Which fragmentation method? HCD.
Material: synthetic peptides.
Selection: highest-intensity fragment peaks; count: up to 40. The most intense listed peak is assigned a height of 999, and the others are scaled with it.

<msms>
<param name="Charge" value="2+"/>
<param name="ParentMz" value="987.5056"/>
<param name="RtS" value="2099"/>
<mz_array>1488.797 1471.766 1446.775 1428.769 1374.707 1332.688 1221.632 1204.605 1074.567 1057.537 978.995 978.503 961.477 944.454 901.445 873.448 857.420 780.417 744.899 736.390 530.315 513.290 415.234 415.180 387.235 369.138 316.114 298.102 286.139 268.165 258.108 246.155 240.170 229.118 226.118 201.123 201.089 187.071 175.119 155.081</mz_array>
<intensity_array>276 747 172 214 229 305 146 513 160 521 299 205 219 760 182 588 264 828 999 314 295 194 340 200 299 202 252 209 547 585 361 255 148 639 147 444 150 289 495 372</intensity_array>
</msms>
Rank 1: VEGEAPGLFLSSQEQRAR (confidence 0.99)
Mods: none
Chemical formula: C84H136N26O29
Monoisotopic mass: 1972.9967 Da
Error: -0.0 ppm
Matched intensity: 89%
Measured neutral mass: 1972.997 Da
Order not shown by the fragments: V1-E2, P6-L8, S11-E14, Q15-R16
Annotated peaks: 175.12 = y1; 246.16 = y2; 530.32 = y4; 961.48 = y8; 1074.57 = y9; 1221.63 = y10; 1488.80 = y13; 744.90 = y13²⁺; 780.42 = y14²⁺; 873.45 = y16²⁺; 229.12 = b2; 286.14 = b3; 415.18 = b4; 513.29 = y4-NH3; 857.42 = y7-NH3; 944.45 = y8-NH3; 1057.54 = y9-NH3; 1204.61 = y10-NH3; 1374.71 = y12-NH3; 1471.77 = y13-NH3; 736.39 = y13-NH3²⁺; 201.12 = a2; 978.50 = precursor-H2O²⁺; 979.00 = precursor-NH3²⁺; 155.08 = PG internal; 187.07 = EG internal; 201.09 = EA internal; 226.12 = APG internal; 258.11 = QE internal; 268.17 = PGL internal; 298.10 = EGE-H2O internal; 316.11 = EGE internal; 415.23 = PGLF internal